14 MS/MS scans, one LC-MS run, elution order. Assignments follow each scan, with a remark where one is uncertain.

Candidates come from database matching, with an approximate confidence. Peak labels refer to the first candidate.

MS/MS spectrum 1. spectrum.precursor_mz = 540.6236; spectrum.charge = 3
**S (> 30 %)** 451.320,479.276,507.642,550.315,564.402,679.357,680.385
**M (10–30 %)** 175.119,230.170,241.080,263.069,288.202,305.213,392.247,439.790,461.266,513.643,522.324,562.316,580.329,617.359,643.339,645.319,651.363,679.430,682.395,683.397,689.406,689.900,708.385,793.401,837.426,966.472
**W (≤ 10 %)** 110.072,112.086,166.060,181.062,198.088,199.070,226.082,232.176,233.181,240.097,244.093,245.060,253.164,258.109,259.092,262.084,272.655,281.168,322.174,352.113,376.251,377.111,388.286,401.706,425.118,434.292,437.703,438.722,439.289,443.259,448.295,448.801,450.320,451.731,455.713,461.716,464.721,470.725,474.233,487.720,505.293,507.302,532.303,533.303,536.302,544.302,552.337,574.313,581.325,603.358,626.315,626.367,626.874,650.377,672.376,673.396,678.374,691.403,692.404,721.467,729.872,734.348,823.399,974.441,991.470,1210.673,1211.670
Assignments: 305.21 (whole tag) | 377.11 (internal NM(+15.99)D) | 392.25 (b1) | 434.29 (y1-NH3) | 451.32 (y1) | 461.27 (b2-H2O) | 479.28 (b2) | 522.32 (a3) | 532.30 (b3-H2O) | 533.30 (b3-H2O iso1) | 550.32 (b3) | 564.40 (y2) | 651.36 (a4) | 679.36 (b4) | 679.43 (y3) | 793.40 (b5) | 991.47 (b7-CH4SO)
Suggested sequence: (+304.21)-SSAENM(+15.99)DLK(+304.21) with an M+1 precursor
Match confidence: firm
Other contenders: none found
Elemental formula: C55[13C]14H117N13[15N]4O24S
From protein: Reticulon-4 (RTN4, Q9NQC3)
Precursor neutral mass: 1618.849 Da (M+1 peak)

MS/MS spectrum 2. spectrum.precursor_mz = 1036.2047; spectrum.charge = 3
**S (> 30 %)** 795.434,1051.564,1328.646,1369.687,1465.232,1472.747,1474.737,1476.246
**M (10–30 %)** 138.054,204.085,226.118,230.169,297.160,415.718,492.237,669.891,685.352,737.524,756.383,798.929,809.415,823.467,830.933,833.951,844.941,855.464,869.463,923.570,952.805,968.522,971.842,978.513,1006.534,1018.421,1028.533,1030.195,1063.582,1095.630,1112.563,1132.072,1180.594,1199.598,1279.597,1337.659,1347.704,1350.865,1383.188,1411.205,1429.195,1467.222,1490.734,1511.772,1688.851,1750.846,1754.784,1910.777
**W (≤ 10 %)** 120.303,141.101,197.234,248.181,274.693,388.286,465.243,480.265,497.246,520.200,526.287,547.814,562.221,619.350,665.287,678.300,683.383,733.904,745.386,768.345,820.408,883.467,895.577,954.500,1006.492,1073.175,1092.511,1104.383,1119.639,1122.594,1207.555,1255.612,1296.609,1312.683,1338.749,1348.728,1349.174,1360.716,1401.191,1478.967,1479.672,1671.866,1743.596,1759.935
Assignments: 465.24 (internal PQAPA) | 526.29 (y7++) | 619.35 (b7++) | 669.89 (b8++) | 737.52 (b1) | 745.39 (b9++) | 809.42 (b10++) | 844.94 (b11++) | 883.47 (y5) | 895.58 (a3) | 923.57 (b3) | 954.50 (y6) | 1006.49 (y17++) | 1028.53 (b15++) | 1030.20 (p-H2O+++) | 1051.56 (y7) | 1092.51 (y19++) | 1095.63 (b5) | 1112.56 (b17++) | 1122.59 (y8) | 1199.60 (b19++) | 1255.61 (b20-NH3++) | 1328.65 (b21++) | 1338.75 (b8) | 1347.70 (y10) | 1472.75 (b9-NH3) | 1671.87 (b11-NH3) | 1688.85 (b11) | 1750.85 (y14-H2O) | 1759.94 (b12)
Suggested sequence: (+304.21)-K(+304.21)GEGDAATEQAAPQAPASSEEK(+304.21) with a sodium ion in place of a proton (+21.982 Da) (unlocalised)
Match confidence: good
Other contenders: none found
From protein: Neuromodulin (GAP43, P17677)
Precursor neutral mass: 3105.592 Da

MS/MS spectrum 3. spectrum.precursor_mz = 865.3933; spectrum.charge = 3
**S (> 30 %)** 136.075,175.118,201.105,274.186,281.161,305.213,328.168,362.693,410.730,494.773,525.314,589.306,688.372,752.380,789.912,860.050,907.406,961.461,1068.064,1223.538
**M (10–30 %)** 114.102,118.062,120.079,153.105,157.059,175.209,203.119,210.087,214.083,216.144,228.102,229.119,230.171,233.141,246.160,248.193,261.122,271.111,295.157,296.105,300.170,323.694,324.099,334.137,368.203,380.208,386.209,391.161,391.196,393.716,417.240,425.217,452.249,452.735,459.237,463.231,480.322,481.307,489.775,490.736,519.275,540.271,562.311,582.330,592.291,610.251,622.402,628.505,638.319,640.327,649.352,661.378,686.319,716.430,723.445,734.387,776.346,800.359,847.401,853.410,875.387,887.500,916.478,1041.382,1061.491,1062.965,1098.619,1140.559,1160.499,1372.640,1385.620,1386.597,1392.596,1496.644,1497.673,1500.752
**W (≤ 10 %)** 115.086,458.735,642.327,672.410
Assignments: 136.08 (immonium Y) | 175.12 (y1) | 274.19 (y2) | 295.16 (b2++) | 305.21 (whole tag) | 328.17 (internal PMV) | 425.22 (b4++) | 452.25 (b1) | 490.74 (b5++) | 525.31 (b2-CH4SO) | 540.27 (b6++) | 589.31 (b2) | 686.32 (b8++) | 688.37 (b3-CH4SO) | 752.38 (b3) | 961.46 (y9) | 1062.97 (y18-NH3++) | 1160.50 (b17++) | 1385.62 (y12) | 1496.64 (y13-H2O)
Suggested sequence: (+304.21)-M(+15.99)HYPMVEYC(+57.02)TPTTSGEDVR with an M+1 precursor
Match confidence: firm
Other contenders: none found
Elemental formula: C104[13C]7H170N26[15N]2O37S3
From protein: Dystrophin (DMD, P11532)
Precursor neutral mass: 2593.158 Da (M+1 peak)

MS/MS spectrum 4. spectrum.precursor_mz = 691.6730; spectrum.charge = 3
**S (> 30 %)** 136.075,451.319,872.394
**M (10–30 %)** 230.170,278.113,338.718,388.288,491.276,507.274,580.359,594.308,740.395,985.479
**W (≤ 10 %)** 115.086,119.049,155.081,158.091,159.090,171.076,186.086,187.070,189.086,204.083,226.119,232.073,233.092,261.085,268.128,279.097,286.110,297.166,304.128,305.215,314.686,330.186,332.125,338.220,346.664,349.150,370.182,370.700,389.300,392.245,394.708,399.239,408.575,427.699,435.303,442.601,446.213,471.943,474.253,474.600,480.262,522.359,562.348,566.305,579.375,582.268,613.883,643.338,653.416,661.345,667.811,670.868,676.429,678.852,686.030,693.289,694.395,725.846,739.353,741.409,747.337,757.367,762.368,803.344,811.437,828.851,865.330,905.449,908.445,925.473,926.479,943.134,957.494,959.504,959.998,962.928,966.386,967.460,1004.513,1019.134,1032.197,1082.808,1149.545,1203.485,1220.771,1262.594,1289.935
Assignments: 136.08 (immonium Y) | 158.09 (internal NA-CO) | 186.09 (internal NA) | 232.07 (internal AC(+57.02)) | 278.11 (internal YN) | 279.10 (internal YD) | 305.22 (whole tag) | 349.15 (internal YNA) | 370.70 (y3++) | 392.25 (b1) | 451.32 (y1) | 507.27 (b2) | 562.35 (y2-H2O) | 566.31 (a3) | 580.36 (y2) | 594.31 (b3) | 739.35 (b4-H2O) | 740.40 (y3) | 757.37 (b4) | 811.44 (y4) | 872.39 (b5) | 908.45 (y5-NH3) | 925.47 (y5) | 967.46 (b6-H2O) | 985.48 (b6) | 1262.59 (b8)
Suggested sequence: (+304.21)-SDSYDIYNAC(+57.02)EK(+304.21)
Match confidence: firm
Other contenders: none found
Elemental formula: C77[13C]14H139N17[15N]4O31S
From protein: Nicotinamide phosphoribosyltransferase (NAMPT, P43490)
Precursor neutral mass: 2071.997 Da

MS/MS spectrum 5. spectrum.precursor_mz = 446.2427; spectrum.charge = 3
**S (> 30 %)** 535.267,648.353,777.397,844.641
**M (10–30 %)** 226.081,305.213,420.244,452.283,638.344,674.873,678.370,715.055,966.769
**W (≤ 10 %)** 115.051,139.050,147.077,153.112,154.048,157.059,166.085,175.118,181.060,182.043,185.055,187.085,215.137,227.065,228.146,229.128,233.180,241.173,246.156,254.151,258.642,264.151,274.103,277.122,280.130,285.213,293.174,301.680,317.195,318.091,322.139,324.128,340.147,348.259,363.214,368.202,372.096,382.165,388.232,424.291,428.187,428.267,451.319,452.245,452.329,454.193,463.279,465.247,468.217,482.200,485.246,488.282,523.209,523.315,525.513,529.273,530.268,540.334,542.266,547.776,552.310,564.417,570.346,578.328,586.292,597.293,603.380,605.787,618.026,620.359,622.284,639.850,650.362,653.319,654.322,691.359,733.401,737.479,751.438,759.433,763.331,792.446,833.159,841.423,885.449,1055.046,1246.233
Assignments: 175.12 (y1) | 228.15 (y2-H2O) | 229.13 (y2-NH3) | 246.16 (y2) | 305.21 (whole tag) | 317.20 (y3) | 388.23 (y4) | 424.29 (a1) | 452.28 (b1) | 468.22 (y5-NH3) | 485.25 (y5) | 523.32 (b2) | 586.29 (y6) | 638.34 (b3) | 751.44 (b4) | 885.45 (y9)
Suggested sequence: (+304.21)-FADLTD(-18.01)AAAR
Match confidence: speculative
Other contenders: none found
Precursor neutral mass: 1335.706 Da

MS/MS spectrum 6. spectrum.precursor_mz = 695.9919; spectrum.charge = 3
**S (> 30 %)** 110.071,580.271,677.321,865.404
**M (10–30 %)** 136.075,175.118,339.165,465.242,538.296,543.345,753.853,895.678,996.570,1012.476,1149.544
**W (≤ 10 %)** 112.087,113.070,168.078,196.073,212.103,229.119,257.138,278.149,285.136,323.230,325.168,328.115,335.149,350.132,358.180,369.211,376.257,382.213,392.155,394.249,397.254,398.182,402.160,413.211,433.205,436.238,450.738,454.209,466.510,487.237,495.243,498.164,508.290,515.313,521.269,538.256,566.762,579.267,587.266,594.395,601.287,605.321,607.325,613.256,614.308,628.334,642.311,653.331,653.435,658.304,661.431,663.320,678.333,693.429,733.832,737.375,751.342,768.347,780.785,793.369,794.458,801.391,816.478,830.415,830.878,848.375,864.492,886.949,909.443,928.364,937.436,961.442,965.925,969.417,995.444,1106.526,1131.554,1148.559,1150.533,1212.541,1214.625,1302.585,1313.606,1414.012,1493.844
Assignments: 110.07 (immonium H) | 112.09 (immonium R-NH3) | 136.08 (immonium Y) | 175.12 (y1) | 229.12 (internal DL) | 257.14 (internal HF-CO) | 285.14 (internal HF) | 328.12 (internal PDD) | 398.18 (internal PYH) | 433.21 (y7++) | 465.24 (b1) | 521.27 (y4-NH3) | 538.30 (y4) | 566.76 (y9-NH3++) | 580.27 (b2) | 653.33 (y5) | 677.32 (b3) | 753.85 (y12++) | 768.35 (y6) | 848.38 (y7-NH3) | 865.40 (y7) | 909.44 (a5) | 937.44 (b5) | 995.44 (y8-NH3) | 1012.48 (y8) | 1149.54 (y9)
Suggested sequence: (+304.21)-C(+57.02)DPPYHFPDDLSYR
Match confidence: firm
Other contenders: none found
Elemental formula: C88[13C]7H133N21[15N]2O28S
From protein: Contactin-1 (CNTN1, Q12860)
Precursor neutral mass: 2084.954 Da

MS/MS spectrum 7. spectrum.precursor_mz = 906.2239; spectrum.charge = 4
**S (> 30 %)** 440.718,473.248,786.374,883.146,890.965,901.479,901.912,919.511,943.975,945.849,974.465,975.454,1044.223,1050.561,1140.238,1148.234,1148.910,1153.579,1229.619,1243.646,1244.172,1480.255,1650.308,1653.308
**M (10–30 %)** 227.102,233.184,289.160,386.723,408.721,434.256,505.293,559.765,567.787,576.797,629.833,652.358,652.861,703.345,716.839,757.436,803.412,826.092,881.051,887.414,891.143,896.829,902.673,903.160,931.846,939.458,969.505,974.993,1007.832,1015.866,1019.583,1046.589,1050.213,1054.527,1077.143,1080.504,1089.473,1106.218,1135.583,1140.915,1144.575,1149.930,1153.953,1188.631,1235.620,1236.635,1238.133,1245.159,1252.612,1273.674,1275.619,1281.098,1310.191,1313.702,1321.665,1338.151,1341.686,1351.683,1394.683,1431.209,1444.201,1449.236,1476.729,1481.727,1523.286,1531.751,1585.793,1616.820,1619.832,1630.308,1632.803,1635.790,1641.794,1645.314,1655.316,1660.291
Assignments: 434.26 (b1) | 473.25 (y5) | 505.29 (b2) | 652.36 (b9++) | 652.86 (b9++ iso1) | 757.44 (b11++) | 786.37 (y8) | 887.41 (y9) | 901.48 (p-NH3++++) | 919.51 (b6) | 974.47 (y10) | 1089.47 (y11) | 1632.80 (y13-H2O)
Suggested sequence: (+304.21)-EAATLEVERPLPMEVEK(+304.21)N(+0.98)STPSEPGSGR with an M+2 precursor
Match confidence: fair
Other contenders: none found
Precursor neutral mass: 3620.866 Da (M+2 peak)

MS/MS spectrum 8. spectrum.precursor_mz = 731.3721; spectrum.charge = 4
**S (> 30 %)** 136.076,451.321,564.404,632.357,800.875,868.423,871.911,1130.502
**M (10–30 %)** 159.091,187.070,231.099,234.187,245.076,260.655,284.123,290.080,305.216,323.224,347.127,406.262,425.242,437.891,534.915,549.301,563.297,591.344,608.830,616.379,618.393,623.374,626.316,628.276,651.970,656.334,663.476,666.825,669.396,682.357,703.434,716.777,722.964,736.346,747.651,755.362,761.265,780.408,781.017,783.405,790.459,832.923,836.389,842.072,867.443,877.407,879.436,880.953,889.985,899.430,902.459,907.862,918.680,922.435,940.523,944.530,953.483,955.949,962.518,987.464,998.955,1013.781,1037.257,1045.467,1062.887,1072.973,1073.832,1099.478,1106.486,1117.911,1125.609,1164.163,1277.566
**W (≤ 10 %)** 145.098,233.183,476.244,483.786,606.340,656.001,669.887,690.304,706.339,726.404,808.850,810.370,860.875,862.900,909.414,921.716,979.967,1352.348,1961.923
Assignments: 136.08 (immonium Y) | 159.09 (immonium W) | 305.22 (whole tag) | 451.32 (y1) | 563.30 (b7++) | 564.40 (y2) | 656.33 (b8++) | 663.48 (y3) | 736.35 (b9++) | 800.88 (b10++) | 836.39 (b11++) | 862.90 (b12-H2O++) | 871.91 (b12++) | 922.44 (b13++) | 962.52 (b6) | 1072.97 (b16++)
Suggested sequence: (+304.21)-REDSGLYWC(+57.02)EAATEDGNVLK(+304.21) with an M+1 precursor
Match confidence: good
Other contenders: (+304.21)-REDSGLYWC(+57.02)EAATEDGN(+0.98)VLK(+304.21) [speculative]
The extra dalton could be deamidation or an isotope peak.
Elemental formula: C114[13C]14H199N29[15N]4O42S
From protein: High affinity immunoglobulin gamma Fc receptor I (FCGR1A, P12314)
Precursor neutral mass: 2921.459 Da (M+1 peak)

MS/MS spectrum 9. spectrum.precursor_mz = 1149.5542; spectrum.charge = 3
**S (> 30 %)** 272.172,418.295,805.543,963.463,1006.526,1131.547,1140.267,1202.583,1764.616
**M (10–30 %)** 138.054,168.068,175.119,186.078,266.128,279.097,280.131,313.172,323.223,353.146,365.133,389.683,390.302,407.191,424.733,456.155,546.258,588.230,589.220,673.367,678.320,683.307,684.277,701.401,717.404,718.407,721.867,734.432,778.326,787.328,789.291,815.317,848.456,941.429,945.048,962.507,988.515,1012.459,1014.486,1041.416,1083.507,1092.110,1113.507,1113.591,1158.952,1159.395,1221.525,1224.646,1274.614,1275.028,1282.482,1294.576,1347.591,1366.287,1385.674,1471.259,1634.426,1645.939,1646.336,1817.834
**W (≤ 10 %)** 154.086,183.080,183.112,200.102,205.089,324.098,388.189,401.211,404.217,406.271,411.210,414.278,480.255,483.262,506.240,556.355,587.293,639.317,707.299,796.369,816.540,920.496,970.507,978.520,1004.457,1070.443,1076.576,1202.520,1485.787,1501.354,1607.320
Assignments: 175.12 (y1) | 272.17 (y2) | 390.30 (a1) | 401.21 (y3) | 418.30 (b1) | 587.29 (y4) | 717.40 (b4) | 718.41 (b4 iso1) | 848.46 (b5) | 963.46 (y8) | 978.52 (a7) | 988.52 (b7-H2O) | 1006.53 (b7) | 1131.55 (y10) | 1202.58 (y11)
Suggested sequence: (+304.21)-IPSDMASPEPEGSQNSLQAAPATTSSWEPR with an M+1 precursor
Match confidence: good
Other contenders: none found
Elemental formula: C140[13C]7H230N38[15N]2O53S
From protein: Membrane-associated phosphatidylinositol transfer protein 1 (PITPNM1, O00562)
Precursor neutral mass: 3445.641 Da (M+1 peak)

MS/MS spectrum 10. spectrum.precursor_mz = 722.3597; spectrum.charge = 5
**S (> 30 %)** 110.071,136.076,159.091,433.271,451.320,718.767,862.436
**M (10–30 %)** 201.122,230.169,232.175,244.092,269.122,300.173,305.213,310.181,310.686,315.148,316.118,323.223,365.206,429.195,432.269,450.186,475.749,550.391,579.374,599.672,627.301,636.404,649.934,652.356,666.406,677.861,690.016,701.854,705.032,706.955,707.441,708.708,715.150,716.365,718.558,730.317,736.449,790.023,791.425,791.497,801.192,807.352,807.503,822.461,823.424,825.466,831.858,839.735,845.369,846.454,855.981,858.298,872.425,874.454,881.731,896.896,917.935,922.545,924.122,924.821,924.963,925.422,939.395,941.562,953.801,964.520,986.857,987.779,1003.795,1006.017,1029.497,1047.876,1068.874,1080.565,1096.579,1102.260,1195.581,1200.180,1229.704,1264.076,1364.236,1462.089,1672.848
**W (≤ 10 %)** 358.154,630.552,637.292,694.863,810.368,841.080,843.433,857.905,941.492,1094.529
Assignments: 110.07 (immonium H) | 136.08 (immonium Y) | 159.09 (immonium W) | 305.21 (whole tag) | 429.20 (internal GEIE) | 433.27 (b1) | 451.32 (y1) | 579.37 (y2) | 666.41 (y3) | 694.86 (y9++) | 718.56 (p-NH3^5) | 862.44 (b4) | 924.96 (y13-H2O++) | 953.80 (y22+++) | 1029.50 (y15-NH3++)
Suggested sequence: (+304.21)-QWQDLQGEIEAHTDVYHNLDENSQK(+304.21) with an M+2 precursor
Match confidence: good
Other contenders: none found
Elemental formula: C144[13C]14H239N39[15N]4O53
From protein: Dystrophin (DMD, P11532)
Precursor neutral mass: 3606.762 Da (M+2 peak)

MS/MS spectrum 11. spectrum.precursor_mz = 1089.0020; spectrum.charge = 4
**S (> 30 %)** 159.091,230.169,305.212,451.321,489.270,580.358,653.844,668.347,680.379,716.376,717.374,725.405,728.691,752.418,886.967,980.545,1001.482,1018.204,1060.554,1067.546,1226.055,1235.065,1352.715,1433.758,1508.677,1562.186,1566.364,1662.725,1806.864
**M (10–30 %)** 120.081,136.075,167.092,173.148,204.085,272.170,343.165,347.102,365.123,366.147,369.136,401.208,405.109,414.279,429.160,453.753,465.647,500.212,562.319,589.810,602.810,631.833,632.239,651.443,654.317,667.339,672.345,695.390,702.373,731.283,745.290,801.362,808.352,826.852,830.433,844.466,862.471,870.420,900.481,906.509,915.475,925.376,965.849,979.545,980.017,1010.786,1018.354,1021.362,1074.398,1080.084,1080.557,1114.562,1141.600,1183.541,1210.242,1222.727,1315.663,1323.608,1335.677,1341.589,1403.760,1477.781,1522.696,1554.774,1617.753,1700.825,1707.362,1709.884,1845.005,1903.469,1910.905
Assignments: 120.08 (immonium F) | 136.08 (immonium Y) | 159.09 (immonium W) | 305.21 (whole tag) | 429.16 (internal SPDE) | 451.32 (y1) | 580.36 (y2) | 695.39 (y3) | 717.37 (b11++) | 752.42 (y4) | 830.43 (b13++) | 906.51 (b6) | 1114.56 (y7) | 1433.76 (b11) | 1562.19 (b25++) | 1662.73 (b27++)
Suggested sequence: (+304.21)-C(+57.02)TIAGVAYGHVPEPEDYGC(+57.02)SPDEWQNSQFGDEK(+304.21) with an M+2 precursor
Match confidence: good
Other contenders: none found
Elemental formula: C177[13C]14H278N44[15N]4O64S2
From protein: Phospholipid-transporting ATPase IA (ATP8A1, Q9Y2Q0)
Precursor neutral mass: 4351.979 Da (M+2 peak)

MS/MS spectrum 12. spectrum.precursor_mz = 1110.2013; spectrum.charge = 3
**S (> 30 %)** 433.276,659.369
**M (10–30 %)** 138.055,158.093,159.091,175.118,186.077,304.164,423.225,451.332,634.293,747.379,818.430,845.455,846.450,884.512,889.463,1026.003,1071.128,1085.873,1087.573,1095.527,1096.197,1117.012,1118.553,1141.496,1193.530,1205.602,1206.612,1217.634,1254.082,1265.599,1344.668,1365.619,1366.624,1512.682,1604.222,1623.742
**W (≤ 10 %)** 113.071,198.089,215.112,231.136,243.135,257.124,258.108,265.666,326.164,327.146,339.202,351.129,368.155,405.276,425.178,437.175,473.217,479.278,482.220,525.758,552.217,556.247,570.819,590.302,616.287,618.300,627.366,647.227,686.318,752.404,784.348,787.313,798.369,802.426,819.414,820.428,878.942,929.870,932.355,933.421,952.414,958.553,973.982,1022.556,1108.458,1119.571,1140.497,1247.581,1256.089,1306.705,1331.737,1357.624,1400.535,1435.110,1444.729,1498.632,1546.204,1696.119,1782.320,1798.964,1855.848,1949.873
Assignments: 158.09 (y1-NH3) | 159.09 (immonium W) | 175.12 (y1) | 304.16 (y2) | 405.28 (a1) | 433.28 (b1) | 616.29 (y5-H2O) | 634.29 (y5) | 659.37 (b3) | 747.38 (y6) | 784.35 (internal PEWLEE) | 818.43 (y7) | 845.46 (b4) | 889.46 (y8) | 1087.57 (b6) | 1095.53 (b15-H2O++) | 1118.55 (y10) | 1205.60 (y11) | 1206.61 (y11 iso1) | 1344.67 (b8) | 1365.62 (y12) | 1366.62 (y12 iso1) | 1512.68 (y13) | 1623.74 (y14-NH3)
Suggested sequence: (+304.21)-QPEWLEEQQGRQFC(+57.02)STQAALQAMER with an M+3 precursor
Match confidence: tentative
Other contenders: (+304.21)-QPEWLEEQQ(+0.98)GRQFC(+57.02)STQAALQAMER with an M+2 precursor [speculative]; (+304.21)-QPEWLEEQQGRQ(+0.98)FC(+57.02)STQAALQAMER with an M+2 precursor [speculative]
The extra dalton could be deamidation or an isotope peak.
From protein: Nuclear mitotic apparatus protein 1 (NUMA1, Q14980)
Precursor neutral mass: 3327.582 Da (M+3 peak)

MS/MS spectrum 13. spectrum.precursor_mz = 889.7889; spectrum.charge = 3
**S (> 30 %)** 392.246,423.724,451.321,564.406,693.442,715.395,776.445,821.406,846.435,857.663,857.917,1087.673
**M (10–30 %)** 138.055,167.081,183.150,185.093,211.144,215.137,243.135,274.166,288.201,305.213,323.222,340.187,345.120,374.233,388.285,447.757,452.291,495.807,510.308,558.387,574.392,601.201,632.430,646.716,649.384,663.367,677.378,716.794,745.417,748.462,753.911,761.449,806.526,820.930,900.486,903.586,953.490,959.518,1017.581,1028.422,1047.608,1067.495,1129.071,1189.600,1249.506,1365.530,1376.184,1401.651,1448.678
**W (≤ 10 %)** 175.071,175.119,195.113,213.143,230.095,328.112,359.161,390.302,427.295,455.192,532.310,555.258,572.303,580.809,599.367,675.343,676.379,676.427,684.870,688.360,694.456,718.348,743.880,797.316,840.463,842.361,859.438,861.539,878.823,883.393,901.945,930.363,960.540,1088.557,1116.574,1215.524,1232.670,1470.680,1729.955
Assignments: 305.21 (whole tag) | 340.19 (internal PLE) | 345.12 (internal C(+57.02)PS) | 392.25 (b1) | 451.32 (y1) | 452.29 (y5++) | 455.19 (internal PPEM) | 495.81 (y6++) | 564.41 (y2) | 676.43 (y3-NH3) | 693.44 (y3) | 715.40 (b4) | 806.53 (y4) | 846.44 (b5) | 901.95 (y13-H2O++) | 903.59 (y5) | 959.52 (b6) | 1087.67 (y7) | 1088.56 (b7) | 1129.07 (y17-H2O++) | 1401.65 (b10-H2O)
Suggested sequence: (+304.21)-SPPEMLEESDC(+57.02)PSPLELK(+304.21) with an M+1 precursor
Match confidence: firm
Other contenders: none found
Elemental formula: C103[13C]14H190N22[15N]4O39S2
From protein: Dual specificity calcium/calmodulin-dependent 3',5'-cyclic nucleotide phosphodiesterase 1B (PDE1B, Q01064)
Precursor neutral mass: 2666.345 Da (M+1 peak)

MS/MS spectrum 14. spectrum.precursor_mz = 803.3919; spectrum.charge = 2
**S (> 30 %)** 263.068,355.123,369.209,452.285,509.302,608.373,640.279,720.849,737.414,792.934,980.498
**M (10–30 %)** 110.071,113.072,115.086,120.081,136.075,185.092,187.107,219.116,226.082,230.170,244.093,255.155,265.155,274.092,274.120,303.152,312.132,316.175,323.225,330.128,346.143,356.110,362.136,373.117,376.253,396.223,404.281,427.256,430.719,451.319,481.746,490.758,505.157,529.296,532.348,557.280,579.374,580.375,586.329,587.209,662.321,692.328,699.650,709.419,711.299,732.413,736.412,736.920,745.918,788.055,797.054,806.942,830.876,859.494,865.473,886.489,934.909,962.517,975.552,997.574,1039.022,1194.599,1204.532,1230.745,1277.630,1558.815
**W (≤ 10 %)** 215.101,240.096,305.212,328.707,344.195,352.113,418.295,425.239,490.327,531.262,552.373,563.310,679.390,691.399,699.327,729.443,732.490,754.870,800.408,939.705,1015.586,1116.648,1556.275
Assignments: 120.08 (immonium F) | 265.16 (y2) | 305.21 (whole tag) | 330.13 (internal DVD) | 362.14 (internal VDM(+15.99)) | 452.29 (b1) | 509.30 (b2) | 580.38 (a3) | 608.37 (b3) | 709.42 (a4) | 737.41 (b4) | 865.47 (b5) | 980.50 (b6) | 1194.60 (b8) | 1277.63 (b9-CH4SO)
Suggested sequence: (+304.21)-FGVEQDVDM(+15.99)VF
Match confidence: firm
Other contenders: none found
Elemental formula: C66[13C]7H109N13[15N]2O23S
From protein: Pyruvate kinase PKM (PKM, P14618)
Precursor neutral mass: 1604.769 Da

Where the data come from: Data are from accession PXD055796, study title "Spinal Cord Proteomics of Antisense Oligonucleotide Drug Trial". Species of origin: Homo sapiens. Sample conditions: run type: fraction series; material: spinal cord tissue; extract: high-pH reversed-phase peptide fraction; fraction: 56. Cleaved with trypsin. Fragmentation by HCD; spectra measured on Orbitrap Astral.